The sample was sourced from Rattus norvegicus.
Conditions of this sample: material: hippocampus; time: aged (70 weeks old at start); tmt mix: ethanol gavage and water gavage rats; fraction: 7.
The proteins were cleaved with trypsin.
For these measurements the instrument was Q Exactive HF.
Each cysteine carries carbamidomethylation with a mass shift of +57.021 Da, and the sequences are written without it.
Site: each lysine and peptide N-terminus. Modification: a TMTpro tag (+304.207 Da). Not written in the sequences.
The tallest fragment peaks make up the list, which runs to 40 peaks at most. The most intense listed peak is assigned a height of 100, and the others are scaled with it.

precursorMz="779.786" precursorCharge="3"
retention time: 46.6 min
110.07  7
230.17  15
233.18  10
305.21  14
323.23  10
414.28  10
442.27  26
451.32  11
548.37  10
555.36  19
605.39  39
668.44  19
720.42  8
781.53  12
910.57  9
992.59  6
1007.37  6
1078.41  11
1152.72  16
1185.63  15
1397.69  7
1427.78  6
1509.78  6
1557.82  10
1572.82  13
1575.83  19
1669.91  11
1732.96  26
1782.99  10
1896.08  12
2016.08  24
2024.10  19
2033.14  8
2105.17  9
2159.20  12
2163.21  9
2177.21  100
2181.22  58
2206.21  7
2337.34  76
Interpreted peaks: 451.32: y1, 548.37: y2, 605.39: y3, 720.42: y4, 1152.72: y5, 1427.78: y7, 1669.91: y9, 1782.99: y10, 1896.08: y11, 442.27: b1, 555.36: b2, 668.44: b3, 781.53: b4, 910.57: b5, 1185.63: b7, 1732.96: b9, 414.28: a1, 2337.34: precursor, 110.07: imm. H, 305.21: whole tag
Peptide call: HLLLECDKDGPK (confidence 99%)
Modified residues: only the fixed ones
Formula: C85[13C]21H176N20[15N]6O29S
Cleavages seen: 10 of 11
Organism: Rattus norvegicus
Stretches of unproven order: C6-D7